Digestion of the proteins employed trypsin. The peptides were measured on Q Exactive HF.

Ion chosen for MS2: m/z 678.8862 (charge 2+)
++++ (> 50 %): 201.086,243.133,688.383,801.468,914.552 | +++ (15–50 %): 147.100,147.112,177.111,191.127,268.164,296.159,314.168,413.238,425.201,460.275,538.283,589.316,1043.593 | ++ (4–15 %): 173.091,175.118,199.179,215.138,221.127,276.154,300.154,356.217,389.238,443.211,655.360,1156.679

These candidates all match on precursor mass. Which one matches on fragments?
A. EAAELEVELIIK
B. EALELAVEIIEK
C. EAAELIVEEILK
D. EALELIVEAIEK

Answer: D, EALELIVEAIEK. Counting the matched b and y ions gives 3 for A, 10 for B, 3 for C and 13 for D.

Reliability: very strong
Annotation:
mz,ion
801.47,y7
688.38,y6
914.55,y8
243.13,LE internal
201.09,b2
1043.59,y9
425.20,b4-H2O
296.16,b3-H2O
314.17,b3
460.28,y4
589.32,y5
413.24,IVEA internal
538.28,b5-H2O
147.11,y1
215.14,LE-CO internal
300.15,VEA internal
173.09,a2
276.15,y2
1156.68,y10
356.22,LEL internal
389.24,y3
443.21,b4